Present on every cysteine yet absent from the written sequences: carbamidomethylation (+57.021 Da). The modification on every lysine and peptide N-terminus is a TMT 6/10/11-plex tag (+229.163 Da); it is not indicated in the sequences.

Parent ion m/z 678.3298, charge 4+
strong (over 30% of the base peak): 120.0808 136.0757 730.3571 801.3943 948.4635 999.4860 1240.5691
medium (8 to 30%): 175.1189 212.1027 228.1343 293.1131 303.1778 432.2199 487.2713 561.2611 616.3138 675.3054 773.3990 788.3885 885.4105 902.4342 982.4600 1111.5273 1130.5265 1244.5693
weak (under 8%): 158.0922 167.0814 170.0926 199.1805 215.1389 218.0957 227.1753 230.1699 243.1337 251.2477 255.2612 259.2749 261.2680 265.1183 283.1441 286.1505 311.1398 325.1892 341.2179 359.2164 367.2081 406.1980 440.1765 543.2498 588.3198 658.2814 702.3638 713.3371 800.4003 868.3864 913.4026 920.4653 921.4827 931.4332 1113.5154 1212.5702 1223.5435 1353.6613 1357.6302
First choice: EQQ[Deamidated]NAFYEILNMPNLNEEQR
Estimated confidence: 95%
Molecular formula: C114[13C]4H181N30[15N]O40S; Calculated mass: 2709.2907 Da; Precursor mass error: -0.2 ppm; Cleavages seen: 19 of 19; Species: Staphylococcus aureus; Measured neutral mass: 2709.290 Da; Order not shown by the fragments: none
Identified fragments:
120.0808 F immonium
136.0757 Y immonium
158.0922 y1-NH3
175.1189 y1
199.1805 internal-IL-CO
212.1027 internal-PN
215.1389 internal-EI-CO
227.1753 internal-IL
228.1343 internal-LN
230.1699 intact tag
243.1337 internal-EI
265.1183 internal-YE-CO
283.1441 internal-FY-CO
286.1505 y2-NH3
293.1131 internal-YE
303.1778 y2
311.1398 internal-FY
325.1892 internal-PNL
341.2179 internal-ILN
359.2164 b1
406.1980 internal-YEI
432.2199 y3
487.2713 b2
543.2498 y4-H2O
561.2611 y4
588.3198 a3
616.3138 b3
658.2814 y5-NH3
675.3054 y5
702.3638 a4
713.3371 b4-NH3
730.3571 b4
773.3990 a5
788.3885 y6
800.4003 y13++
801.3943 b5
885.4105 y7-NH3
902.4342 y7
920.4653 a6
931.4332 b6-NH3
948.4635 b6
982.4600 y8-NH3
999.4860 y8
1111.5273 b7
1130.5265 y9
1212.5702 a8
1223.5435 b8-NH3
1240.5691 b8
1244.5693 y10
1353.6613 b9

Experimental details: The sample derives from Mus musculus. Experimental condition: material: small intestinal organoids. The digest was prepared with trypsin. Acquired on Orbitrap Exploris 480.